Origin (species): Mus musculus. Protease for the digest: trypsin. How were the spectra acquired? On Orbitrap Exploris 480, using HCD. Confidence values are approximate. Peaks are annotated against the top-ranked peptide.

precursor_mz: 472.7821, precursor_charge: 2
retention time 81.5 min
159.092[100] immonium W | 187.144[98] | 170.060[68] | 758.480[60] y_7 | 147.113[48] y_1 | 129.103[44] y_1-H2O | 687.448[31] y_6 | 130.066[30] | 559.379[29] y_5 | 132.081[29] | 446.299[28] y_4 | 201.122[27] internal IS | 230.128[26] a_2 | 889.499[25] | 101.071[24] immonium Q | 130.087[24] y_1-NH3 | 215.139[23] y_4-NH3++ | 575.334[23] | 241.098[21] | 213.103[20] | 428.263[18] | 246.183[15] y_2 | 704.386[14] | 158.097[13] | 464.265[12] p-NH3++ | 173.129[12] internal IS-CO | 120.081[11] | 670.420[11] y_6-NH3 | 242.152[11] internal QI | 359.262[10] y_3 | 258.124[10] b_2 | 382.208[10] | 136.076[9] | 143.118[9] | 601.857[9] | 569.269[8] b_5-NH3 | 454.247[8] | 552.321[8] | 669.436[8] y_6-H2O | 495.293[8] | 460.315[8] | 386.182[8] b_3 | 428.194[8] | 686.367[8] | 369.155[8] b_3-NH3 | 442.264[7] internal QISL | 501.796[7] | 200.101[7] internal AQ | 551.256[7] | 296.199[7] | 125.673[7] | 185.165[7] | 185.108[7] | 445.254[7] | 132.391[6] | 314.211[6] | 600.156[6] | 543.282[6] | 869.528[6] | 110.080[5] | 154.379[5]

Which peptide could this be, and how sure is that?
WAQISLVK
Posterior probability: 0.99